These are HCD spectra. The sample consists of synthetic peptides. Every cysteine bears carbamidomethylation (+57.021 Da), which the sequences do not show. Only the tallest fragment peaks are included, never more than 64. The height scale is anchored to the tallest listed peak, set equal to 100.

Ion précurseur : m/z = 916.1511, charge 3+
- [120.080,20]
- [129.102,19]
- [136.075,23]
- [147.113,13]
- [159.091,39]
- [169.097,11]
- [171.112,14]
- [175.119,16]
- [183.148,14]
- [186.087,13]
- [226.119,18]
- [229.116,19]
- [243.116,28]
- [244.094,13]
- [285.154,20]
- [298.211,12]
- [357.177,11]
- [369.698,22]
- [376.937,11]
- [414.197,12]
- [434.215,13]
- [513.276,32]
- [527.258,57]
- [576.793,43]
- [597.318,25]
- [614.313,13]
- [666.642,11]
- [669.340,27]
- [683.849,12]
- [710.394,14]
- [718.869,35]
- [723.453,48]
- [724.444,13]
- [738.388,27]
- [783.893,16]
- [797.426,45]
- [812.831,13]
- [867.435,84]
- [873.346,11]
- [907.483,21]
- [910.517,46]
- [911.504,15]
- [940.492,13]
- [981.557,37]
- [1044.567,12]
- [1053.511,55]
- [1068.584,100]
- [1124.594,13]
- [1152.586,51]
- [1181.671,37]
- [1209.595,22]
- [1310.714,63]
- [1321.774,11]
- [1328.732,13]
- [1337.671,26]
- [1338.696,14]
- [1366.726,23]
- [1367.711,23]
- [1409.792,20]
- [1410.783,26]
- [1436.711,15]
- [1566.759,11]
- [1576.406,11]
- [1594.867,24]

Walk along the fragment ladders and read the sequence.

A neutral mass of 2745.431 Da follows from the precursor at m/z 916.1511 with charge 3+.

Beginning at water plus a proton (19.018), read the y ions from the C-terminus:
y1 147.113: +128.095 = K
y 597.318: +450.205 = residues left unassigned
y 710.394: +113.076 = L/I
y 797.426: +87.032 = S
y 910.517: +113.091 = L/I
y 981.557: +71.040 = A
y 1068.584: +87.027 = S
y 1181.671: +113.087 = L/I
y 1310.714: +129.043 = E
y 1409.792: +99.078 = V
y 1594.867: +185.075 = a gap (could be A + N, or G + Q, in either order)
From the last y ion up to MH+: 1151.57 = residues left unassigned

b fragments, read from the N-terminus, starting with one proton (1.007):
b 513.276: +512.269 = residues left unassigned
b 738.388: +225.112 = a gap (could be P + Q, in either order)
b 867.435: +129.047 = E
b 1053.511: +186.076 = W
b 1152.586: +99.075 = V
b 1209.595: +57.009 = G
b 1337.671: +128.076 = Q

Sequence with mass gaps: [512.269 Da][225.112 Da]EWVGQVELSALSL[450.205 Da]K. L = Leu or Ile.

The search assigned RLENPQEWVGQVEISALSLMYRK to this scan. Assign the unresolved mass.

RLEN weighs 512.271, for the gap of 512.269.
PQ weighs 225.111, for the gap of 225.112.
MYR weighs 450.205, for the gap of 450.205.
Peptide mass: 2745.427 Da (calculated).

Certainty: confident, 99%
Fragment annotation:
- 129.102: y1-H2O
- 136.075: imm(Y)
- 147.113: y1
- 159.091: imm(W)
- 186.087: internal GQ
- 226.119: internal PQ
- 229.116: internal VE
- 244.094: internal EN
- 285.154: internal VGQ
- 357.177: internal LEN
- 369.698: b6(2+)
- 414.197: internal GQVE
- 434.215: b7(2+)
- 513.276: b4
- 527.258: b8(2+)
- 576.793: b9(2+)
- 597.318: y4
- 669.340: b11(2+)
- 710.394: y5
- 718.869: b12(2+)
- 738.388: b6
- 797.426: y6
- 867.435: b7
- 910.517: y7
- 940.492: y16(2+)
- 981.557: y8
- 1053.511: b8
- 1068.584: y9
- 1152.586: b9
- 1181.671: y10
- 1209.595: b10
- 1310.714: y11
- 1337.671: b11
- 1409.792: y12
- 1436.711: b12
- 1594.867: y14